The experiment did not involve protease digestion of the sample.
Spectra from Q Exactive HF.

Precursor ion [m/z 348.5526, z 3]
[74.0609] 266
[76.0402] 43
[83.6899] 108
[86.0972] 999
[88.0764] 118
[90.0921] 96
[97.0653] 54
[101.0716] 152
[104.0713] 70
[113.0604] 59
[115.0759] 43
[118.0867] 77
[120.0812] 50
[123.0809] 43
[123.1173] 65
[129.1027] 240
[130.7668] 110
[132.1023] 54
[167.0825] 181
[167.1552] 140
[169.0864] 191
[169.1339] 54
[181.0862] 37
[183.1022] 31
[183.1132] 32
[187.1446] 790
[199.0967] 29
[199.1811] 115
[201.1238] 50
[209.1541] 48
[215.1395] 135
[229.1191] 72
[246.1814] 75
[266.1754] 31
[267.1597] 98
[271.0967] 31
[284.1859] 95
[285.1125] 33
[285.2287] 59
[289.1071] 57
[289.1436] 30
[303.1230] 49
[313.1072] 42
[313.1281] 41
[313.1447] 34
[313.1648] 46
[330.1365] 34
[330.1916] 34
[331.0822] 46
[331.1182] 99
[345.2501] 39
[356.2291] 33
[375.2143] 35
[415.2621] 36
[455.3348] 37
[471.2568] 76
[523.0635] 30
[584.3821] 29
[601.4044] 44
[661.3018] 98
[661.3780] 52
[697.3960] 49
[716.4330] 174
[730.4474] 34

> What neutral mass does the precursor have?
1042.636 Da, the result of (m/z minus 1.00728) times 3.

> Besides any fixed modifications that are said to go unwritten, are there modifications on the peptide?
The answer is no.

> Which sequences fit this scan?
TLLDQKVKV, high

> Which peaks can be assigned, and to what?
{"y1+": 118.0867, "y2+": 246.1814, "y3+": 345.2501, "y5+": 601.4044, "y6+": 716.4330, "y7++": 415.2621, "b2+": 215.1395, "y4-H2O+": 455.3348, "y5-NH3+": 584.3821, "a1+": 74.0609, "a2+": 187.1446, "internal LD-CO": 201.1238, "internal LD": 229.1191, "internal QKV": 356.2291, "internal DQKV": 471.2568, "imm(L/I)": 86.0972, "imm(Q)": 101.0716}

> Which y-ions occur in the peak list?
y1, y2, y3, y5, y6 and y7.

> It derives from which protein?
Sulfotransferase 1A1 (SULT1A1, P50225), residues 117 to 125 (other genes whose proteins hold it: 2).

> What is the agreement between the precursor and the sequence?
The calculated value is m/z 348.5535, and the resulting error is -2.6 ppm.